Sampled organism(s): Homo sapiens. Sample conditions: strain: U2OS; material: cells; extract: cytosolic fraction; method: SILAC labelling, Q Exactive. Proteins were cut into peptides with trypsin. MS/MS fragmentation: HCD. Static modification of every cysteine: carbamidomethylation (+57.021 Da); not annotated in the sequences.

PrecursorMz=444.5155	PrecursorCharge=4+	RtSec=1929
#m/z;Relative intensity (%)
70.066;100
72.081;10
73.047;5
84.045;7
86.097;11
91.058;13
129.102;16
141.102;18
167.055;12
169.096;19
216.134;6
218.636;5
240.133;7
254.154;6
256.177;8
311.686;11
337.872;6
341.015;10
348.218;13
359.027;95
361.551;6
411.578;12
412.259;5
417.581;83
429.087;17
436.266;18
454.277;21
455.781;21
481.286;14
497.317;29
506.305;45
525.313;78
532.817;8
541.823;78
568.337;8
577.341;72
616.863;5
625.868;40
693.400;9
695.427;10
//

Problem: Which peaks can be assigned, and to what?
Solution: 70.066 = imm P | 72.081 = imm V | 86.097 = imm L/I | 141.102 = internal AP-CO | 169.096 = internal AP | 216.134 = internal SK | 218.636 = b4-H2O²⁺ | 240.133 = internal APA | 254.154 = b5-H2O²⁺ | 256.177 = b2 | 311.686 = b6²⁺ | 337.872 = y9³⁺ | 348.218 = y6²⁺ | 361.551 = y10³⁺ | 417.581 = y12³⁺ | 436.266 = b4-H2O | 454.277 = b4 | 455.781 = y8²⁺ | 497.317 = a5 | 506.305 = y9²⁺ | 525.313 = b5 | 532.817 = y10-H2O²⁺ | 541.823 = y10²⁺ | 568.337 = y11-H2O²⁺ | 577.341 = y11²⁺ | 616.863 = y12-H2O²⁺ | 625.868 = y12²⁺ | 693.400 = b7 | 695.427 = y6

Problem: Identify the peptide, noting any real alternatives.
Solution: RVPTAPAATSKPGLRPR
Conf.: 0.99